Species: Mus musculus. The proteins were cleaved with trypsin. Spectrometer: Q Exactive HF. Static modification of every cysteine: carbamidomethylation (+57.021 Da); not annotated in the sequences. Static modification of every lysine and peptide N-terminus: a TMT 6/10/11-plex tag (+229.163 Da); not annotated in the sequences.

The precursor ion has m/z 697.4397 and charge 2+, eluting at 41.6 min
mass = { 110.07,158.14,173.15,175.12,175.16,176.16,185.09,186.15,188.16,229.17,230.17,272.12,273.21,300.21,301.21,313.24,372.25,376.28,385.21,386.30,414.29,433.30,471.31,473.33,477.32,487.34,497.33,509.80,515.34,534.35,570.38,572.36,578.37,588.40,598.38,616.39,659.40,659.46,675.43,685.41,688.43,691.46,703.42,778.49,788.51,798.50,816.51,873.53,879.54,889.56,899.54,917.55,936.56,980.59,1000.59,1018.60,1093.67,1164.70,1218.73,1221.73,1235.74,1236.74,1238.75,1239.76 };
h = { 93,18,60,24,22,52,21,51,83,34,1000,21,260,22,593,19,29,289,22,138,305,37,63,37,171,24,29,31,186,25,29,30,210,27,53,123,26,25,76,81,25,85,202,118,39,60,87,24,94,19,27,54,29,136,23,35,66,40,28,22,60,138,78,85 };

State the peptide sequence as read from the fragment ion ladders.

Charge 2+ and m/z 697.4397 put the neutral mass of the precursor at 1392.865 Da.

In the y series, reading runs from the C-terminus and begins at water plus a proton (19.018):
y1 376.28: +357.26 = K(+229.16)
y2 477.32: +101.04 = T
y3 578.37: +101.05 = T
y4 691.46: +113.09 = L/I
y5 778.49: +87.03 = S
y6 879.54: +101.05 = T
y7 980.59: +101.05 = T
y8 1093.67: +113.08 = L/I
Taking the last y ion from MH+ leaves 300.20 = A with the terminal +229.16

Stepping through the b ions from the N-terminus, beginning from a proton (1.007):
b1 301.21: +300.20 = A with the terminal +229.16
b2 414.29: +113.08 = L/I
b3 515.34: +101.05 = T
b4 616.39: +101.05 = T
b5 703.42: +87.03 = S
b6 816.51: +113.09 = L/I
b7 917.55: +101.04 = T
b8 1018.60: +101.05 = T
Delta mass, final b ion to full peptide (MH+ minus water): 357.26 = K(+229.16)

The peptide in the match is AITTSLTTK, at 1392.859 Da by calculation. The steps do not tell L from I, so the letters chosen there are not shown by the ladders.

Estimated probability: 99%
Explained peaks:
* 376.28 = y(1) +K
* 477.32 = y(2) +T
* 578.37 = y(3) +T
* 691.46 = y(4) +L
* 778.49 = y(5) +S
* 879.54 = y(6) +T
* 980.59 = y(7) +T
* 1093.67 = y(8) +I
* 301.21 = b(1) +A
* 414.29 = b(2) +I
* 515.34 = b(3) +T
* 616.39 = b(4) +T
* 703.42 = b(5) +S
* 816.51 = b(6) +L
* 917.55 = b(7) +T
* 1018.60 = b(8) +T
* 497.33 = b(3)-H2O
* 598.38 = b(4)-H2O
* 685.41 = b(5)-H2O
* 798.50 = b(6)-H2O
* 899.54 = b(7)-H2O
* 1000.59 = b(8)-H2O
* 273.21 = a(1)
* 386.30 = a(2)
* 487.34 = a(3)
* 588.40 = a(4)
* 675.43 = a(5)
* 788.51 = a(6)
* 889.56 = a(7)
* 688.43 = precursor-H2O++
* 230.17 = intact tag